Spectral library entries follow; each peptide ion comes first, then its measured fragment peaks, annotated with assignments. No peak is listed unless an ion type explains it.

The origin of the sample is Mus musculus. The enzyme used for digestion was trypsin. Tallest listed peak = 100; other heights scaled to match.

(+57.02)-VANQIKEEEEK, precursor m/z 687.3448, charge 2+
276.154 / 14 (y2)
387.192 / 6 (y3-H2O)
405.192 / 6 (y3)
453.207 / 9 (b4-NH3)
534.237 / 13 (y4)
583.312 / 14 (b5)
645.275 / 6 (y5-H2O)
663.284 / 20 (y5)
678.827 / 13 (parent-NH3^2)
711.397 / 12 (b6)
773.358 / 10 (y6-H2O)
791.368 / 20 (y6)
840.447 / 6 (b7)
886.430 / 6 (y7-H2O)
904.455 / 8 (y7)
1014.489 / 19 (y8-H2O)
1032.512 / 11 (y8)
1128.535 / 6 (y9-H2O)
1129.529 / 18 (y9-NH3)
1146.560 / 100 (y9)
1199.589 / 19 (y10-H2O)
1217.582 / 13 (y10)
1227.571 / 12 (b10)
Probability: 0.85

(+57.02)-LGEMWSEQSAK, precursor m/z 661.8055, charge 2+
357.179 / 32 (b3)
409.203 / 11 (y7-H2O^2)
415.229 / 10 (y4-H2O)
488.209 / 16 (b4)
544.275 / 15 (y5-H2O)
562.279 / 11 (y5)
649.310 / 49 (y6)
674.296 / 10 (b5)
835.389 / 100 (y7)
966.440 / 55 (y8)
1077.470 / 9 (y9-H2O)
1078.456 / 10 (y9-NH3)
1095.489 / 11 (y9)
1152.495 / 23 (y10)
Probability: 0.85